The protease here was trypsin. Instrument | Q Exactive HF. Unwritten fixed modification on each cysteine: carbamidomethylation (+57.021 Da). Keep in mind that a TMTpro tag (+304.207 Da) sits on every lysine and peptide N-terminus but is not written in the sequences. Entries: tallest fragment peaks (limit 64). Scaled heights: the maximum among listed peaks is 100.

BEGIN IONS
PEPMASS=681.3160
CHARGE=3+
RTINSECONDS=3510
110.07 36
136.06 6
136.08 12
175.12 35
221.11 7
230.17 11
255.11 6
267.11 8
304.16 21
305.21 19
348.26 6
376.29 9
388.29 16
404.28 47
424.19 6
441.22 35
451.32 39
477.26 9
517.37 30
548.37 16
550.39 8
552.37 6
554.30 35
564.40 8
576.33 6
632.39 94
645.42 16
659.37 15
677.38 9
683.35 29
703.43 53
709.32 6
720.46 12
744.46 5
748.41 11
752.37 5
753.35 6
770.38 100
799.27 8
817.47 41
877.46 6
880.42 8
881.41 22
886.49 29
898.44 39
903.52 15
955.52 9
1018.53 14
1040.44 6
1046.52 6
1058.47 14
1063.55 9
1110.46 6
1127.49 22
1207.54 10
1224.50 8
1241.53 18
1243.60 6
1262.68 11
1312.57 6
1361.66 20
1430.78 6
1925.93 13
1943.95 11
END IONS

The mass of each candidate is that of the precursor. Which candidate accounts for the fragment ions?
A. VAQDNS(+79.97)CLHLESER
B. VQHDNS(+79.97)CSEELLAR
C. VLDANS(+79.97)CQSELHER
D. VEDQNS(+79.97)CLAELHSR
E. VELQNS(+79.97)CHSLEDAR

VLDANS(+79.97)CQSELHER, choice C.

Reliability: secure
Ions assigned:
imm. H 110.07
y1 175.12
y3(2+) 221.11
int HE 267.11
y2 304.16
cleaved tag 305.21
a1 376.29
b1 404.28
y3-17 424.19
y3 441.22
b2 517.37
y4 554.30
b3 632.39
y5 683.35
b4 703.43
y6-18 752.37
y6-17 753.35
y6 770.38
b5 817.47
y7-18 880.42
y7-17 881.41
b6-98 886.49
y7 898.44
b7-98 1046.52
y8 1058.47
y10-98 1241.53
y11-98 1312.57